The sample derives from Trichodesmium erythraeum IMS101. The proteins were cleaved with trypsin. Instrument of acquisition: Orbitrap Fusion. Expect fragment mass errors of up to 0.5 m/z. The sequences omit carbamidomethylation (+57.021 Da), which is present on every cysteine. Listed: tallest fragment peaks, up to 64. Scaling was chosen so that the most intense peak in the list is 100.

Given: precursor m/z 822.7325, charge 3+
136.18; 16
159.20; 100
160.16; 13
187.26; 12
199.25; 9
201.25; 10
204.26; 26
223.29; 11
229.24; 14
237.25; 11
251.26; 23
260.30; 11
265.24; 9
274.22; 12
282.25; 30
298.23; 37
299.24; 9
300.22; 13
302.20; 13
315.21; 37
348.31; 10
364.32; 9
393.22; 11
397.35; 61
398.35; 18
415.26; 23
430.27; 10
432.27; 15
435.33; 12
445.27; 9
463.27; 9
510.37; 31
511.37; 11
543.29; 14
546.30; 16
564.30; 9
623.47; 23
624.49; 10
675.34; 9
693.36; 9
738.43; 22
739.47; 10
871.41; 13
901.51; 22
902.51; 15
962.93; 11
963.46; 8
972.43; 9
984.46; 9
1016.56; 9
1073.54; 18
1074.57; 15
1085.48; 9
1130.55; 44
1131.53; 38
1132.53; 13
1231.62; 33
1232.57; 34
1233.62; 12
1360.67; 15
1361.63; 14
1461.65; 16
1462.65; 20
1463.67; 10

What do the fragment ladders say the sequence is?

A precursor at m/z 822.7325 with charge 3+ means a neutral mass of 2465.176 Da.

The y ladder begins at 19.018 (water plus a proton) and is read from the C-terminus:
y2 260.30: +241.28 = a gap that may be K/Q + L/I (this step gives no order)
y3 397.35: +137.05 = H
y4 510.37: +113.02 = L/I
y5 623.47: +113.10 = L/I
y6 738.43: +114.96 = D
y7 901.51: +163.08 = Y
y8 1016.56: +115.05 = D
y9 1073.54: +56.98 = G
y10 1130.55: +57.01 = G
y11 1231.62: +101.07 = T
y12 1360.67: +129.05 = E
y13 1461.65: +100.98 = T
What remains between the final y ion and the whole peptide (MH+)? 1004.53 = a gap of unknown composition

Take a proton (1.007) as the start and read the b series from the N-terminus:
b2 229.24: +228.23 = a gap that may be D + L/I, or E + V, or M + P, or N + N (this step gives no order)
b3 415.26: +186.02 = W
b4 543.29: +128.03 = K/Q

Joining the ladders at b 543.29 and y 1461.65: 462.25 = a gap of unknown composition

That gives [228.23 Da]W(K/Q)[462.25 Da]TETGGDYDLLH[241.28 Da]; these steps do not settle the rest. Mass does not tell L from I, so L stands for either.

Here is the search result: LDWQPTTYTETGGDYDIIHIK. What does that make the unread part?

The gap of 228.23 is LD, calculated 228.111.
The gap of 462.25 is PTTY, calculated 462.211.
The gap of 241.28 is IK, calculated 241.179.
Its calculated mass is 2465.175 Da, and the precursor gives 2465.176.

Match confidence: 99%
Fragment assignments:
- 136.18: immonium Y
- 159.20: immonium W
- 199.25: y3^2
- 229.24: b2
- 260.30: y2
- 397.35: y3
- 398.35: y3 M+1
- 415.26: b3
- 510.37: y4
- 511.37: y4 M+1
- 543.29: b4
- 623.47: y5
- 624.49: y5 M+1
- 738.43: y6
- 739.47: y6 M+1
- 901.51: y7
- 902.51: y7 M+1
- 962.93: y17^2
- 1016.56: y8
- 1073.54: y9
- 1074.57: y9 M+1
- 1130.55: y10
- 1131.53: y10 M+1
- 1231.62: y11
- 1360.67: y12
- 1361.63: y12 M+1
- 1461.65: y13